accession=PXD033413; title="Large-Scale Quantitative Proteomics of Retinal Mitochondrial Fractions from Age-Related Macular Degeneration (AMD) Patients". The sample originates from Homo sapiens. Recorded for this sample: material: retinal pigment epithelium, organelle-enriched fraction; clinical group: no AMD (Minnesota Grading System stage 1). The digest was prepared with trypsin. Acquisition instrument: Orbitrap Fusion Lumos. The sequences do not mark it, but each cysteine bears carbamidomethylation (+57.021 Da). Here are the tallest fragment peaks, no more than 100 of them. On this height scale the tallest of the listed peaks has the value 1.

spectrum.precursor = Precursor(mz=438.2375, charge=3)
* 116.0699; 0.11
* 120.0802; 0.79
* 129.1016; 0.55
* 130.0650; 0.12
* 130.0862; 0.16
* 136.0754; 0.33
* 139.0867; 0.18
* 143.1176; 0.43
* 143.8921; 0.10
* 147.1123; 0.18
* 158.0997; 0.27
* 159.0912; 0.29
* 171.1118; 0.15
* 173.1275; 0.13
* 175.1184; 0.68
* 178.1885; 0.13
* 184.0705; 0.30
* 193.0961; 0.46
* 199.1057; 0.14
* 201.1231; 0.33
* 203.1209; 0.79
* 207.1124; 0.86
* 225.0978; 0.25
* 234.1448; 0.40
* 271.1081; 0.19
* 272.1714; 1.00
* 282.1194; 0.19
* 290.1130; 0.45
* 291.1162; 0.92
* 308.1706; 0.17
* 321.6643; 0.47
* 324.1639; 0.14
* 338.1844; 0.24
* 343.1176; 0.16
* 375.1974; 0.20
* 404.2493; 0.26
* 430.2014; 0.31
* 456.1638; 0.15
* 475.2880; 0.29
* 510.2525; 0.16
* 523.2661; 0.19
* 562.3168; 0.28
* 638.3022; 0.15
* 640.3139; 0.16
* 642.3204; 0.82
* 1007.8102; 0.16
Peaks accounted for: 147.11 -> y1 | 234.14 -> y2 | 404.25 -> y4 | 475.29 -> y5 | 562.32 -> y6 | 201.12 -> b2 | 338.18 -> b3 | 129.10 -> y1-H2O | 130.09 -> y1-NH3 | 173.13 -> a2 | 159.09 -> immonium W
Putative peptide: ISHVWQSAGISK (confident)
PTMs: none; Precursor error: -2.2 ppm; Bonds covered: 7 of 11; Organism: Homo sapiens; Observed mass: 1311.691 Da